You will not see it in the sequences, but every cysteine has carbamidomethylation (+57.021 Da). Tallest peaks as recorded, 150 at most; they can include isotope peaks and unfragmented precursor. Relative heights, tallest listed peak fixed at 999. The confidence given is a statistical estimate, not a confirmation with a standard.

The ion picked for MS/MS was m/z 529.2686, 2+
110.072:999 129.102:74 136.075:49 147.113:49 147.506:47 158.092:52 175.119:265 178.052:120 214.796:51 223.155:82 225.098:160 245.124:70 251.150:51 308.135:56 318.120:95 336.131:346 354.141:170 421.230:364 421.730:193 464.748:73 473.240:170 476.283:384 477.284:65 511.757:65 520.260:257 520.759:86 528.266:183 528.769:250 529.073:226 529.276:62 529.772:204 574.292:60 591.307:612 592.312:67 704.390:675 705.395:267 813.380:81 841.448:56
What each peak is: 175.119 is y1 +R, 476.283 is y4 +TLS, 591.307 is y5 +D, 704.390 is y6 +L, 841.448 is y7 +H, 421.230 is y7++, 464.748 is y8++ +S, 354.141 is b3 +ESH, 158.092 is y1-NH3, 245.124 is y2-NH3, 336.131 is b3-H2O, 520.260 is precursor-H2O++, 223.155 is int HL-CO, 225.098 is int SH, 251.150 is int HL, 110.072 is immonium H, 421.730 is y7++ 13C, 477.284 is y4 13C, 520.759 is precursor-H2O++ 13C, 592.312 is y5 13C, 705.395 is y6 13C
Possible sequences:
1. ESHLDTLSR - 99%
Modified residues: none | Elemental formula: C43H72N14O17 | Calculated mass: 1056.5200 Da | Precursor mass error: +2.5 ppm | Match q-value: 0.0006 | Protein's organism: Homo sapiens | Order not fixed by the main ion series: T6-S8

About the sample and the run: Sample origin: Homo sapiens. Sample details: strain: HepG2; material: cells; genotype: FLAG-tagged Fam20C overexpression; extract: anti-FLAG immunoprecipitation, in-gel digest. Digestion protease: trypsin. The instrument was Q Exactive, and the fragmentation method was HCD.